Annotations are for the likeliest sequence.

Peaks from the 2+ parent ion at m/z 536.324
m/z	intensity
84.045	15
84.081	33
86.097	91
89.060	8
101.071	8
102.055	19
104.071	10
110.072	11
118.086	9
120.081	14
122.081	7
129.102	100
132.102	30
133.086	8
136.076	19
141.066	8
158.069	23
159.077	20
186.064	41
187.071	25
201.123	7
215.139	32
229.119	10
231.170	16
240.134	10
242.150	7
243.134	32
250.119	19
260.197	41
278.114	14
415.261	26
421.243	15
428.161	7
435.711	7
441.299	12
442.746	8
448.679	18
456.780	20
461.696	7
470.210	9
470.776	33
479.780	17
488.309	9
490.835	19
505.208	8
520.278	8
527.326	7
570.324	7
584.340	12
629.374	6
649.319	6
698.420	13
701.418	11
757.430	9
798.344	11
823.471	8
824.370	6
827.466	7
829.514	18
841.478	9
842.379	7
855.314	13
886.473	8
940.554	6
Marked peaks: 132.102 = y1 +L, 231.170 = y2 +V, 488.309 = y4 +KE, 701.418 = y6 +NV, 829.514 = y7 +K, 415.261 = y7²⁺, 479.780 = y8²⁺ +E, 243.134 = b2 +LE, 584.340 = b5 +KNV, 841.478 = b7 +KE, 421.243 = b7²⁺, 940.554 = b8 +V, 470.776 = b8²⁺, 823.471 = b7-H2O, 215.139 = a2, 84.045 = Imm-E-H2O, 84.081 = Imm-K-NH3, 86.097 = Imm-L/I, 102.055 = Imm-E
What it could be:
  LEKNVKEVL (prob. 0.99)
Molecular formula: C48H86N12O15
Calculated mass: 1070.6336 Da
Explained intensity: 40%
Backbone bonds with an ion: 6 of 8
Species: Homo sapiens
Precursor neutral mass: 1070.633 Da
Order taken from the database: N4-V5, K6-E7

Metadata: The origin of the sample is Homo sapiens. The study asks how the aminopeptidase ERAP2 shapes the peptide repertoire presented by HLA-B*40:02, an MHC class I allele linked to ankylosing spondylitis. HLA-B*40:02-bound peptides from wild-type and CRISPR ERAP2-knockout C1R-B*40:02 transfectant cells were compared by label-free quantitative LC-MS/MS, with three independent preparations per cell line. HLA class I peptides immunopurified from 1x10^9 cells with W6/32 antibody, eluted with 1% TFA, 5 kDa filtered; Reprosil C18-Aqua capillary column, 180 min 7-40% acetonitrile gradient, Q Exactive Plus data-dependent MS/MS. Sample details: strain: HMy2.C1R transfected with HLA-B*40:02; material: B lymphoblastoid cells; extract: HLA class I-bound peptides (W6/32 immunoaffinity, acid elution). These peptides were analyzed without prior protease digestion. Fragmentation used: HCD.